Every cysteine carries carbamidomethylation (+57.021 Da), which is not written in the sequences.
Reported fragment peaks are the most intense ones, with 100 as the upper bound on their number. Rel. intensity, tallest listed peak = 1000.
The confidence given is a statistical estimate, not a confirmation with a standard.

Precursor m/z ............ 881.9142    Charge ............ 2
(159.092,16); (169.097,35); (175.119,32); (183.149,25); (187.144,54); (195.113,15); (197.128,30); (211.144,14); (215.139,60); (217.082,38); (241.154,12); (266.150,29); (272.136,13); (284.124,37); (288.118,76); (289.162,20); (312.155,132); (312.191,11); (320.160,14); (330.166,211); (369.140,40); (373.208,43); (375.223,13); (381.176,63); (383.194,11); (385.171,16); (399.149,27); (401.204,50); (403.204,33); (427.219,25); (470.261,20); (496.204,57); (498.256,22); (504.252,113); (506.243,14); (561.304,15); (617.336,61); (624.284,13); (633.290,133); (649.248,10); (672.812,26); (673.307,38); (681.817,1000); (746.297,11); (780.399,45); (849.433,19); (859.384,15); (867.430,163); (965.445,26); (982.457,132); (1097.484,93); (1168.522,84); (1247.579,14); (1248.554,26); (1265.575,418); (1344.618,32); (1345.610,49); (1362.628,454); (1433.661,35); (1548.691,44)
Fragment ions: 169.097 = internal-AP, 175.119 = y1, 187.144 = a2, 195.113 = internal-PP, 197.128 = b2-H2O, 215.139 = b2, 217.082 = internal-TD, 266.150 = internal-APP, 272.136 = y2-NH3, 284.124 = internal-DAP, 288.118 = internal-TDA, 289.162 = y2, 312.155 = b3-H2O, 330.166 = b3, 373.208 = a4, 381.176 = internal-DAPP, 383.194 = b4-H2O, 385.171 = internal-TDAP, 399.149 = internal-PADD, 401.204 = b4, 403.204 = y3, 470.261 = a5, 496.204 = internal-PPADD, 498.256 = b5, 504.252 = y4, 617.336 = y5, 624.284 = y11-H2O^2, 633.290 = y11^2, 649.248 = internal-PADDSY, 672.812 = y12-H2O^2, 673.307 = y12-NH3^2, 681.817 = y12^2, 780.399 = y6, 867.430 = y7, 982.457 = y8, 1097.484 = y9, 1168.522 = y10, 1248.554 = y11-NH3, 1265.575 = y11, 1344.618 = y12-H2O, 1345.610 = y12-NH3, 1362.628 = y12, 1433.661 = y13, 1548.691 = y14
Likeliest peptide: ITDAPPADDSYITNNR (prob. 99%)
Backbone bonds with an ion: 14 of 15 | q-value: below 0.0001 | Measured neutral mass: 1761.814 Da | Stretches of unproven order: I1-T2

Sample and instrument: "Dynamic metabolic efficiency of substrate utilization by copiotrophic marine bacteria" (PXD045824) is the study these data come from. Species listed for the study: Alteromonas macleodii and Ruegeria pomeroyi DSS-3. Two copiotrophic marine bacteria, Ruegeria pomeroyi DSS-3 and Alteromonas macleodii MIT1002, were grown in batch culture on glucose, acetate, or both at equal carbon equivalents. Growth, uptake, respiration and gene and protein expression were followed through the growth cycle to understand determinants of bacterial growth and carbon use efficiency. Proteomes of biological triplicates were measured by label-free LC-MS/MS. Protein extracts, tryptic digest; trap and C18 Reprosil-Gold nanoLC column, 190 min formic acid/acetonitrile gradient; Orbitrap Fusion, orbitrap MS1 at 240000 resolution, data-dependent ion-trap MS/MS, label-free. Sample conditions: strain: DSS-3; material: cells; medium: glucose + acetate. Protease: trypsin. The spectra were recorded on Orbitrap Fusion.